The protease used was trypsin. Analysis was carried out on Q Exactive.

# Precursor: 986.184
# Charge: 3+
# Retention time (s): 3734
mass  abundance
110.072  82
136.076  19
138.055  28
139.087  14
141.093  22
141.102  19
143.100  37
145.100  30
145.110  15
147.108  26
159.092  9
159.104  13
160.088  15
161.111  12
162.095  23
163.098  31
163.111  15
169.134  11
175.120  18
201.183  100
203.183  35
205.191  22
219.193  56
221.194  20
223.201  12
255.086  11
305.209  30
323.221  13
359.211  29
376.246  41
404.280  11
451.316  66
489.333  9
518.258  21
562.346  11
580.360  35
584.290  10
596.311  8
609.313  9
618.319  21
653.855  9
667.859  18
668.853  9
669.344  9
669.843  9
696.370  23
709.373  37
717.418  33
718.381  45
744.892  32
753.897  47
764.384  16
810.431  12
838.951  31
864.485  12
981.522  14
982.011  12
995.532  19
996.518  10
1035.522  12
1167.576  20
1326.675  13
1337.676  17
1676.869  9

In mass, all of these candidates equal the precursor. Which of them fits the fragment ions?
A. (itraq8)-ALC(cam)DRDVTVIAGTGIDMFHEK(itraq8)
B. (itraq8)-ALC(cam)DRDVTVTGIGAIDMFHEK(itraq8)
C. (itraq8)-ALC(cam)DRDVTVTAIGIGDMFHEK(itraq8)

It is C, (itraq8)-ALC(cam)DRDVTVTAIGIGDMFHEK(itraq8).

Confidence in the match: 0.99
Explained peaks:
m/z 110.072: Imm-H
m/z 359.211: y3^2+
m/z 376.246: b1
m/z 451.316: y1
m/z 489.333: b2
m/z 518.258: b6^2+
m/z 562.346: y2-H2O
m/z 580.360: y2
m/z 584.290: y7^2+
m/z 609.313: b8-H2O^2+
m/z 618.319: b8^2+
m/z 667.859: b9^2+
m/z 669.344: y9^2+
m/z 669.843: y9^2+ M+1
m/z 709.373: b10-H2O^2+
m/z 717.418: y3
m/z 718.381: b10^2+
m/z 744.892: b11-H2O^2+
m/z 753.897: b11^2+
m/z 764.384: b4
m/z 810.431: b12^2+
m/z 838.951: b13^2+
m/z 864.485: y4
m/z 981.522: b16^2+
m/z 995.532: y5
m/z 1035.522: b6
m/z 1167.576: y7
m/z 1337.676: y9
m/z 1676.869: b13